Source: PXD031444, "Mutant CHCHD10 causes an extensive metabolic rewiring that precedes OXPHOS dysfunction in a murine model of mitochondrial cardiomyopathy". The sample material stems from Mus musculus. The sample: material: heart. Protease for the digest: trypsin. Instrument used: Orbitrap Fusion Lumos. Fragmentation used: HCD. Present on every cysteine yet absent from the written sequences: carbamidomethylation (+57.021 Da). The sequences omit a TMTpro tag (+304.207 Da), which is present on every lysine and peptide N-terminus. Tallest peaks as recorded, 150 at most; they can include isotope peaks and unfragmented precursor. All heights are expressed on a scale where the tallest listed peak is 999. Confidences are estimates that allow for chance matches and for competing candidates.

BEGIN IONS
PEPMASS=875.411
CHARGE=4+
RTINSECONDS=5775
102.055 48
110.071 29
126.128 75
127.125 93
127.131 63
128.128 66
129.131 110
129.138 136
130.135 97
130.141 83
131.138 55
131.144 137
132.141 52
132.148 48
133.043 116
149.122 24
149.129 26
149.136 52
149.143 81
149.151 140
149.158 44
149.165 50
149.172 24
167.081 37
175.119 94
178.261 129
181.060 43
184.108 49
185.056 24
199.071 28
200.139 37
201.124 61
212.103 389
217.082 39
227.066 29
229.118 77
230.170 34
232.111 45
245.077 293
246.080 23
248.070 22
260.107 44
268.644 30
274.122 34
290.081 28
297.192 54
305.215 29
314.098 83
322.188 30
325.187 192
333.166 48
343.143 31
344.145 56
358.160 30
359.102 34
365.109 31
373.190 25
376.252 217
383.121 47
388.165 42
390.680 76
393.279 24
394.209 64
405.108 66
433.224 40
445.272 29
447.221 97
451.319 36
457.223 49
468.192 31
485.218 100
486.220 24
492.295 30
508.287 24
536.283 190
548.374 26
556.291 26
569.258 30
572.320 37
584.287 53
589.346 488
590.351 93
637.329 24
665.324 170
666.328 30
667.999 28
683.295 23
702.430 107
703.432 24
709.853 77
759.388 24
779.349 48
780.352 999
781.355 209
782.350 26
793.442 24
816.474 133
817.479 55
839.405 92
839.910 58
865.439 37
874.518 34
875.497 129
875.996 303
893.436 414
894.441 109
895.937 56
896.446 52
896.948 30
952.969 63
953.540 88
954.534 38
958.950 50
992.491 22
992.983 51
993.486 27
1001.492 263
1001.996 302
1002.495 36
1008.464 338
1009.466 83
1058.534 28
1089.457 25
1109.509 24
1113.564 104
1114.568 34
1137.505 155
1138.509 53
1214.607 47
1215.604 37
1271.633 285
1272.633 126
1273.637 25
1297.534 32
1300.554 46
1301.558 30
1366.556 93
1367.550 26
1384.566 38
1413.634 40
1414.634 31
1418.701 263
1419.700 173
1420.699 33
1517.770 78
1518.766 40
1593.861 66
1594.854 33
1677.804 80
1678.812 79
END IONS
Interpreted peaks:
y1	175.12
y2	322.19
y4	492.30
y5	589.35
y6	702.43
y7	816.47
y8	953.54
y9	1113.56
y10	1214.61
y11	1271.63
y12	1418.70
y12^2+	709.85
y13	1517.77
y13^2+	759.39
y14	1677.80
y14^2+	839.41
y16^2+	952.97
y17^2+	1001.49
y17^3+	668.00
b1	376.25
b2	536.28
b3	665.32
b4	780.35
b5	893.44
b6	1008.46
b7	1137.51
b8	1297.53
b9	1384.57
y5-NH3	572.32
y17-H2O^2+	992.49
y17-NH3^2+	992.98
b9-H2O	1366.56
a2	508.29
a3	637.33
a5	865.44
a7	1109.51
PN-CO internal	184.11
SL internal	201.12
PN internal	212.10
ED-CO internal	217.08
ED-H2O internal	227.07
DI internal	229.12
CV-CO internal	232.11
ED internal	245.08
CS internal	248.07
CV internal	260.11
IC internal	274.12
CE internal	290.08
LPN internal	325.19
DID internal	344.15
EDI internal	358.16
ICV internal	373.19
NIC internal	388.17
CED internal	405.11
PNIC internal	485.22
PNICV internal	584.29
imm E	102.06
imm H	110.07
imm C(cam)	133.04
intact tag	305.22
tag reporter	126.13
tag reporter	127.13
tag reporter	127.13
tag reporter	128.13
tag reporter	129.13
tag reporter	129.14
tag reporter	130.14
tag reporter	130.14
tag reporter	131.14
tag reporter	131.14
tag reporter	132.14
tag reporter	132.15
ED internal M+1	246.08
PNIC internal M+1	486.22
y5 M+1	590.35
b3 M+1	666.33
y6 M+1	703.43
b4 M+1	781.36
y7 M+1	817.48
y14^2+ M+1	839.91
b5 M+1	894.44
y17-NH3^2+ M+1	993.49
y17^2+ M+1	1002.00
y17^2+ M+2	1002.50
b6 M+1	1009.47
y9 M+1	1114.57
b7 M+1	1138.51
y10 M+1	1215.60
y11 M+1	1272.63
y11 M+2	1273.64
b9-H2O M+1	1367.55
y12 M+1	1419.70
y12 M+2	1420.70
y13 M+1	1518.77
y14 M+1	1678.81
Call: ACEDIDECSLPNICVFGTCHNLPGLFR
Confidence in the match: very strong
Calculated mass: 3497.6161 Da | Intensity explained: 78% | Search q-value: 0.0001 | Protein match: Fibrillin-1 (Fbn1, Q61554) | Measured neutral mass: 3497.615 Da